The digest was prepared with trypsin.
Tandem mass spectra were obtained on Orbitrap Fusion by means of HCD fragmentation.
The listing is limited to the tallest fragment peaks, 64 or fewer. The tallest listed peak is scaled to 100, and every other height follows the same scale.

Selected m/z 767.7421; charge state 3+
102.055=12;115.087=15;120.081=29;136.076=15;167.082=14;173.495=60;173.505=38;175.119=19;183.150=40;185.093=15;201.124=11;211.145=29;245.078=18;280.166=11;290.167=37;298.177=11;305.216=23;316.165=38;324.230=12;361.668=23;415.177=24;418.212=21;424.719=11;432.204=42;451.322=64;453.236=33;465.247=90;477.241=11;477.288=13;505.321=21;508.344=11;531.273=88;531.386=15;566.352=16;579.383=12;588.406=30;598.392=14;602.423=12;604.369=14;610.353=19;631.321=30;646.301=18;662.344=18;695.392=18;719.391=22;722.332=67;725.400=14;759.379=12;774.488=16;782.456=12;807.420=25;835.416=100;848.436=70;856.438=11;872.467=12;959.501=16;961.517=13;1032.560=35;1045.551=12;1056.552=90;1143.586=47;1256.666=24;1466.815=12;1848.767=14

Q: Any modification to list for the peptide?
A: Yes, this peptide has a TMTpro tag on the N-terminus, carbamidomethylation on C1, carbamidomethylation on C3 and carbamidomethylation on C16.

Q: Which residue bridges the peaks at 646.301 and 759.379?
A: gap=113.078; residue=leucine or isoleucine (L/I); residue mass=113.084

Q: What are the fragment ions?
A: 835.416 is b4; 465.247 is b1; 1056.552 is y9; 531.273 is y4; 722.332 is b3; 1143.586 is y10; 432.204 is y3; 807.420 is a4; 1256.666 is y11; 415.177 is y3-NH3; 305.216 is tag ion; 175.119 is y1; 646.301 is y5; 959.501 is y8; 725.400 is y13-NH3++; 324.230 is internal-LPL; 1045.551 is b6; 1466.815 is y13; 872.467 is y7; 759.379 is y6; 298.177 is internal-LSP; 280.166 is internal-LSP-H2O

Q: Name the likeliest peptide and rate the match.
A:
- [TMTpro]-C[Carbamidomethyl]PC[Carbamidomethyl]LPLLSPSLLDVPC[Carbamidomethyl]R (prob. 0.99)

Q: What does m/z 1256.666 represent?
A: m/z 1256.666 is assigned as y11, that is, the last 11 residues (LSPSLLDVPCR), charge 1+.

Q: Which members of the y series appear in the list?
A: y1, y3, y4, y5, y6, y7, y8, y9, y10, y11 and y13.

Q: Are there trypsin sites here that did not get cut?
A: No site was missed.